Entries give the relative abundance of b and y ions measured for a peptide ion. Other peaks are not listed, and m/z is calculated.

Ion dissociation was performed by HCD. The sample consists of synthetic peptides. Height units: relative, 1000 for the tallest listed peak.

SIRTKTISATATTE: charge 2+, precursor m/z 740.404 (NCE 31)
	[148.0604,385] = y1
	[201.1234,94] = b2
	[249.1081,1000] = y2
	[350.1558,375] = y3
	[421.1929,135] = y4
	[479.7876,146] = b9 2+
	[522.2406,115] = y5
	[530.3115,292] = b10 2+
	[565.8300,552] = b11 2+
	[586.3671,208] = b5
	[616.3539,677] = b12 2+
	[666.8777,385] = b13 2+
	[680.3098,146] = y7
	[687.4148,135] = b6
	[800.4988,531] = b7
	[887.5309,156] = b8
	[958.5680,583] = b9
	[1059.6157,385] = b10
	[1130.6528,594] = b11
	[1231.7004,344] = b12

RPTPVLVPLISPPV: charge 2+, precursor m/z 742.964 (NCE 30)
	[215.1390,190] = y2
	[312.1918,1000] = y3
	[382.2449,30] = b7 2+
	[399.2238,140] = y4
	[430.7713,30] = b8 2+
	[487.3133,10] = b9 2+
	[587.3713,10] = b11 2+
	[635.8977,20] = b12 2+
	[664.4141,20] = b6
	[722.4447,30] = y7
	[763.4825,200] = b7
	[973.6193,70] = b9
	[1086.7034,180] = b10
	[1173.7354,520] = b11

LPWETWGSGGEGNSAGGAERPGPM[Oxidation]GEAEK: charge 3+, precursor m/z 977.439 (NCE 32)
	[147.1128,364] = y1
	[211.1441,675] = b2
	[276.1554,156] = y2
	[347.1925,364] = y3
	[397.2234,480] = b3
	[526.2660,597] = b4
	[533.2566,195] = y5
	[544.2637,65] = y10 2+
	[627.3137,325] = b5
	[672.8143,52] = y13 2+
	[701.3250,169] = y14 2+
	[777.3447,78] = y7
	[780.3596,52] = y16 2+
	[813.3930,169] = b6
	[837.3810,52] = y17 2+
	[865.8918,273] = y18 2+
	[870.4145,104] = b7
	[930.4130,91] = y19 2+
	[931.4189,338] = y9
	[957.4465,65] = b8
	[958.9238,104] = y20 2+
	[987.4345,325] = y21 2+
	[1000.4483,104] = b20 2+
	[1014.4680,52] = b9
	[1030.9506,325] = y22 2+
	[1059.4613,1000] = y23 2+
	[1087.5200,104] = y10
	[1152.5010,428] = y24 2+
	[1199.5295,52] = b24 2+
	[1200.5320,65] = b11
	[1203.0248,468] = y25 2+
	[1216.5626,91] = y11
	[1228.0402,52] = b25 2+
	[1257.5535,52] = b12
	[1267.5460,247] = y26 2+
	[1287.5997,52] = y12
	[1344.6212,78] = y13
	[1401.6427,130] = y14
	[1472.6798,65] = y15
	[1559.7118,52] = y16

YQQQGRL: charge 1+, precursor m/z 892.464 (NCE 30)
	[288.2030,130] = y2
	[292.1292,970] = b2
	[345.2245,240] = y3
	[420.1878,640] = b3
	[473.2831,260] = y4
	[548.2463,450] = b4
	[601.3416,200] = y5
	[761.3689,1000] = b6

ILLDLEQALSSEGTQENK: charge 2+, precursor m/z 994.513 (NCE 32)
	[147.1128,50] = y1
	[227.1754,780] = b2
	[261.1557,210] = y2
	[340.2595,90] = b3
	[390.1983,140] = y3
	[455.2864,580] = b4
	[518.2569,160] = y4
	[568.3705,70] = b5
	[619.3046,130] = y5
	[676.3260,430] = y6
	[697.4131,90] = b6
	[805.3687,210] = y7
	[825.4716,70] = b7
	[892.4007,480] = y8
	[896.5088,180] = b8
	[979.4327,1000] = y9
	[1009.5928,30] = b9
	[1092.5167,640] = y10
	[1163.5538,610] = y11
	[1291.6124,330] = y12
	[1420.6550,340] = y13
	[1533.7391,150] = y14
	[1648.7660,180] = y15
	[1761.8501,60] = y16

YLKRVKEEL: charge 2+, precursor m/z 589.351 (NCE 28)
	[132.1019,91] = y1
	[451.2769,182] = y7 2+
	[459.2820,182] = b7 2+
	[507.8189,182] = y8 2+
	[523.8033,1000] = b8 2+
	[788.5141,273] = b6
	[901.5466,273] = y7
	[917.5567,182] = b7